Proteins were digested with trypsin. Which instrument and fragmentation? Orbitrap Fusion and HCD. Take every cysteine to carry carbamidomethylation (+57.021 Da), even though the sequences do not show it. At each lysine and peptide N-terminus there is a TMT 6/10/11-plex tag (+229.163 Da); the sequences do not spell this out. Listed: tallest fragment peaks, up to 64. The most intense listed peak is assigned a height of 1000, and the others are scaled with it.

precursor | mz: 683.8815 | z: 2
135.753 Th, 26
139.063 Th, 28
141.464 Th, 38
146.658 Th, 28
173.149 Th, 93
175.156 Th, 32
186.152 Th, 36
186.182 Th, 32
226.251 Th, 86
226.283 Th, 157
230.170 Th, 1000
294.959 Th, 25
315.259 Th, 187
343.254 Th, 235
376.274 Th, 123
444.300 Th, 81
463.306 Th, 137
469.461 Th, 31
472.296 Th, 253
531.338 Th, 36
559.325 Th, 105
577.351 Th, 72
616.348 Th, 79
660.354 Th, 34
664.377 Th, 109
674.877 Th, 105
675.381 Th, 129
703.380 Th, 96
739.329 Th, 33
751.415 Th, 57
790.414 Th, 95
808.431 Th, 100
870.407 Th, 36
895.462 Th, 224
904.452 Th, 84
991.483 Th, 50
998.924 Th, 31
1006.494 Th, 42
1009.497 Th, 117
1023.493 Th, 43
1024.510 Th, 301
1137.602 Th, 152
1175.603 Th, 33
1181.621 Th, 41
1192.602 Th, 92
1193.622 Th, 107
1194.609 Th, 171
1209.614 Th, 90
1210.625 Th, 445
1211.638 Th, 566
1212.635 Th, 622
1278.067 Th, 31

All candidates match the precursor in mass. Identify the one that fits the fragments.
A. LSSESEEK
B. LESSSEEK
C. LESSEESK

Final answer: C, LESSEESK. Matching b and y ions: 4 for A, 8 for B and 10 for C.

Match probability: 0.90
Peak identities: 230.170 is intact tag, 315.259 is a(1), 343.254 is b(1), 376.274 is y(1), 444.300 is a(2), 463.306 is y(2), 472.296 is b(2), 531.338 is a(3), 559.325 is b(3), 674.877 is precursor-18^2+, 675.381 is precursor-18^2+ 13C, 703.380 is y(4)-18, 790.414 is y(5)-18, 808.431 is y(5), 895.462 is y(6), 904.452 is b(6), 991.483 is b(7), 1006.494 is y(7)-18, 1024.510 is y(7)